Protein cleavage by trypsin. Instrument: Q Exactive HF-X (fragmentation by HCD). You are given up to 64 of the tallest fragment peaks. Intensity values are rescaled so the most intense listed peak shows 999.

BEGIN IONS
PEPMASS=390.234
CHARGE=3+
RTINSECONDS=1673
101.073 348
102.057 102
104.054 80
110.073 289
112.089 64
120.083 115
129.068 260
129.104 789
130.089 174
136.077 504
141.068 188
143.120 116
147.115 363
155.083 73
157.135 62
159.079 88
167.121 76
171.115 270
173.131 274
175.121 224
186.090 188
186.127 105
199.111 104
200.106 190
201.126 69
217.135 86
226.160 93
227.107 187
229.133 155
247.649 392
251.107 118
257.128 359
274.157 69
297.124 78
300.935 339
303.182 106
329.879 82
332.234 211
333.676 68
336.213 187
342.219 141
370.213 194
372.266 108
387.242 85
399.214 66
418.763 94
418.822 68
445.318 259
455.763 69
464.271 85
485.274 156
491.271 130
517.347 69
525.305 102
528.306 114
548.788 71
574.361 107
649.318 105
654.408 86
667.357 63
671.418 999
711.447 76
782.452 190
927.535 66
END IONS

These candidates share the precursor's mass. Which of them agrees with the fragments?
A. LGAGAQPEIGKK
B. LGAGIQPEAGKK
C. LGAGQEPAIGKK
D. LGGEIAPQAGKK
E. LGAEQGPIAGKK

Candidate A: LGAGAQPEIGKK. The matched b and y ions number 11 for A, 6 for B, 7 for C, 4 for D and 6 for E.

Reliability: almost certain, 99%
Ions assigned:
  101.07 imm. Q
  102.06 imm. E
  129.10 y1-H2O
  130.09 y1-NH3
  143.12 a2
  147.12 y1
  171.12 b2
  186.09 internal-GAG
  200.11 internal-AGA
  257.13 internal-GAQ
  332.23 y3
  336.21 y6++
  342.22 a5
  370.21 b5
  445.32 y4
  455.76 y9-NH3++
  464.27 y9++
  491.27 y10-NH3++
  528.31 y11++
  574.36 y5
  671.42 y6
  782.45 y7-NH3
  927.54 y9